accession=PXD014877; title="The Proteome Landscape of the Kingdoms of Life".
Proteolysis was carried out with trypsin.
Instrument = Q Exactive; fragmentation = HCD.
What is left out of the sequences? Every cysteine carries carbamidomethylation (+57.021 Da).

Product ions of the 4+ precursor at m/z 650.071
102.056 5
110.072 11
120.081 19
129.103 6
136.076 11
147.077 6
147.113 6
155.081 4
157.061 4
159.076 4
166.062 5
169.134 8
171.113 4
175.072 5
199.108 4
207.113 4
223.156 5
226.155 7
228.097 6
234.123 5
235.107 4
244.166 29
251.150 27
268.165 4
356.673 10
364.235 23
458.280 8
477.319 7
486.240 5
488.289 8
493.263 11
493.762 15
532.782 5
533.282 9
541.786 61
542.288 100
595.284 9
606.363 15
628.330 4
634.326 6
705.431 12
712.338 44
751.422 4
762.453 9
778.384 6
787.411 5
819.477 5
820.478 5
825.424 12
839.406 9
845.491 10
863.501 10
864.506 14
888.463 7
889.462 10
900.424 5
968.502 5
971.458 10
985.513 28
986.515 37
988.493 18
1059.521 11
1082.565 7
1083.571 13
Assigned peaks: 486.24 (y4) | 712.34 (y6) | 356.67 (y6++) | 825.42 (y7) | 988.49 (y8) | 1059.52 (y9) | 628.33 (y11++) | 175.07 (b2) | 900.42 (b9) | 971.46 (b10) | 157.06 (b2-H2O) | 228.10 (b3-H2O) | 147.08 (a2) | 268.17 (internal PVA) | 102.06 (immonium E) | 110.07 (immonium H) | 120.08 (immonium F) | 136.08 (immonium Y)
Candidate sequences:
#1 SSAAIGHFEAVGSAGPVAYLPESHSR - 90%
Modified residues: none
Monoisotopic mass: 2596.2670 Da
Explained intensity: 24%
Cleavages seen: 9 of 25
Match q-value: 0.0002
From protein: Microtubule associated protein 1A (MAP1A, A0A8V0X6D0)
Species: Gallus gallus
Residues the ladder does not order: A3-E9, V11-G15, P16-V17, P21-E22, S23-R26
Likely interfering peptide: LHIIEVGTPPTGNQPFPK [z=3] - 147.11 (y1) | 244.17 (y2) | 251.15 (b2) | 364.24 (b3) | 477.32 (b4) | 488.29 (y4) | 606.36 (b5) | 705.43 (b6) | 762.45 (b7) | 787.41 (y7) | 863.50 (b8) | 888.46 (y8) | 985.51 (y9) | 1082.57 (y10)